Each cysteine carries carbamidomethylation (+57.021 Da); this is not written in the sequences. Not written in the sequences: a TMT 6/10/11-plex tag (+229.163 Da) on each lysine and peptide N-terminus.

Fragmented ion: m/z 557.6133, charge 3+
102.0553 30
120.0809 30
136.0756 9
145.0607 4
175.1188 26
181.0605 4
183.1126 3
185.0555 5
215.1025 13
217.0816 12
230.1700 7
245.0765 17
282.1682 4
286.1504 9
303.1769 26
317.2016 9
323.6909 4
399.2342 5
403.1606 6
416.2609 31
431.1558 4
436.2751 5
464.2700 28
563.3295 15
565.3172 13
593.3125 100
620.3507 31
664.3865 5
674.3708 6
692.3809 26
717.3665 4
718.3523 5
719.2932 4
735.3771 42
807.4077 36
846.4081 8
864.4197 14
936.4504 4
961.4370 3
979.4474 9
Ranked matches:
  SFEVDEDGFLQR	confident
PTMs: only the fixed ones
Error: +1.8 ppm
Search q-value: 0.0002
Taxon: Oceanidesulfovibrio marinus
Precursor neutral mass: 1669.818 Da
Residues whose order the peaks leave open: none
Ion assignments:
175.1188  y1
303.1769  y2
416.2609  y3
563.3295  y4
282.1682  y4 2+
620.3507  y5
735.3771  y6
864.4197  y7
979.4474  y8
317.2016  b1
464.2700  b2
593.3125  b3
692.3809  b4
807.4077  b5
936.4504  b6
286.1504  y2-NH3
399.2342  y3-NH3
717.3665  y6-H2O
718.3523  y6-NH3
846.4081  y7-H2O
961.4370  y8-H2O
674.3708  b4-H2O
436.2751  a2
565.3172  a3
664.3865  a4
215.1025  internal-VD
217.0816  internal-DE-CO
245.0765  internal-DE
102.0553  imm. E
120.0809  imm. F
230.1700  cleaved tag

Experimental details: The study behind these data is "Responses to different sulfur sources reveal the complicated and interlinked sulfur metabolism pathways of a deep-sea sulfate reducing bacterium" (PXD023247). Sampled organism(s): Oceanidesulfovibrio marinus. Conditions of this sample: run type: fraction series; strain: CS1; material: cells. The digestion used trypsin. The fragmentation method was HCD, and the measurements were made on Q Exactive Plus.